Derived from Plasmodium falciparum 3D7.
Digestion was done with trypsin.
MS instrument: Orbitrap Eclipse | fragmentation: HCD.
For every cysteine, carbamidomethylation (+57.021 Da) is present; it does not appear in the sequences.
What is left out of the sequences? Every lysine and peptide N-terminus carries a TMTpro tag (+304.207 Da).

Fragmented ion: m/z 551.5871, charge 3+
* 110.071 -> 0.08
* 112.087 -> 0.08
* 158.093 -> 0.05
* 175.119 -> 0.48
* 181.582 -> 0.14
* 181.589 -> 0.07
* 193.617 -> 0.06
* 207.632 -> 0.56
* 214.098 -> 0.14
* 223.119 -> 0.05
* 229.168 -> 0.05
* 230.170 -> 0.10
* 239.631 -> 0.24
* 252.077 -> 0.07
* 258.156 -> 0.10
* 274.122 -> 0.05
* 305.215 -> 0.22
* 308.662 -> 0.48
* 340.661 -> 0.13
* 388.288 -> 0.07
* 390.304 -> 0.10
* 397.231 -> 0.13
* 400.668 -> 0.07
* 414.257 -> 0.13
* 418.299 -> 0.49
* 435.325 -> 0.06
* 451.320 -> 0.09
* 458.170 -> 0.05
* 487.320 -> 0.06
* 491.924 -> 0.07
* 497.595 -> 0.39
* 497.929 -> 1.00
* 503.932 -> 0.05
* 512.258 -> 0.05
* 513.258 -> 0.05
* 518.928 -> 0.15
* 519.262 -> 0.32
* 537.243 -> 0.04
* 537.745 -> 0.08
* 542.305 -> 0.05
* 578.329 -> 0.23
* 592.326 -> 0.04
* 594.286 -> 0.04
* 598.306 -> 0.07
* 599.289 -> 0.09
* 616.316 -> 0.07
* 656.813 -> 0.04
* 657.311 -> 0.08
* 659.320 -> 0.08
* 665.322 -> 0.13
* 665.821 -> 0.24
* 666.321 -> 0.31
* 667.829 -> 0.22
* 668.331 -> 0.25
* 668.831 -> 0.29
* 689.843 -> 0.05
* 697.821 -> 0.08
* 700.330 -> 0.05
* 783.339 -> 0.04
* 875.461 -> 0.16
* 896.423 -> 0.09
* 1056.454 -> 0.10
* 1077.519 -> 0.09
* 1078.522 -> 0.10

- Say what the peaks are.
  y(1): 175.119
y(3)^2: 239.631
y(5)^2: 340.661
b(1): 418.299
b(2): 578.329
y(1)-NH3: 158.093
y(3)-CH4SO: 414.257
y(3)-CH4SO^2: 207.632
y(5)-CH4SO: 616.316
y(5)-CH4SO^2: 308.662
b(5)-H3PO4: 875.461
b(7)-H3PO4: 1077.519
a(1): 390.304
precursor-H3PO4^3: 518.928
imm(R-NH3): 112.087
tag ion: 305.215
b(7)-H3PO4 M+1: 1078.522

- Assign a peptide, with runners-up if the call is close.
  LCLS[Phospho]DSDM[Oxidation]RR
Confidence: 0.95

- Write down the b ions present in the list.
  b1 and b2.

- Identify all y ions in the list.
  y1, y3 and y5.

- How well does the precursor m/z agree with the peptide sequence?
  The deviation from the calculated m/z of 551.5867 is +0.7 ppm.

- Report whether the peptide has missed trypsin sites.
  missed=1; after R9.